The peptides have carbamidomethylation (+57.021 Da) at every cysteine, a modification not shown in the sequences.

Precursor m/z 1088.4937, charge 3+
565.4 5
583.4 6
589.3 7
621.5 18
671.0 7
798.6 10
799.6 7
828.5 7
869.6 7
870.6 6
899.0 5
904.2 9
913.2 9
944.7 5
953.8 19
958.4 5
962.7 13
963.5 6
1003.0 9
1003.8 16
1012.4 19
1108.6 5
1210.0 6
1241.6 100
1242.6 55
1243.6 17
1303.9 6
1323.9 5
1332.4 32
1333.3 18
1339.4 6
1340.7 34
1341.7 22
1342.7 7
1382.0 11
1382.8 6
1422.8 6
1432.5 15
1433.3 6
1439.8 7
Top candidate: ESALTVGGMSAEDFDKWVVPADMTHPSAAED (prob. 0.90)
PTMs: none; Error: +4.8 ppm; Matched intensity: 70%; Cleavages seen: 9 of 30; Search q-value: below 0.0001; Taxon: Cutibacterium granulosum; Measured neutral mass: 3262.459 Da; Stretches of unproven order: E1-L4, G8-W17, P20-D22, M23-H25, P26-D31
Fragment assignments: 583.4 [b6-H2O]; 589.3 [y6]; 621.5 [y12 2+]; 671.0 [y13 2+]; 828.5 [b9-H2O]; 904.2 [b17-H2O 2+]; 913.2 [b17 2+]; 958.4 [y9]; 962.7 [b18 2+]; 1003.0 [b19-H2O 2+]; 1012.4 [b19 2+]; 1241.6 [y12]; 1242.6 [y12 M+1]; 1303.9 [y24 2+]; 1332.4 [y25 2+]; 1340.7 [y13]; 1341.7 [y13 M+1]; 1382.0 [y26 2+]; 1432.5 [y27 2+]; 1439.8 [y14]

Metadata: Material from Cutibacterium granulosum DSM 20700 was analysed. Digestion of the proteins employed trypsin. Note that the data were acquired on Orbitrap Fusion Lumos with CID fragmentation. MS2 resolution: low (0.5 m/z tolerance).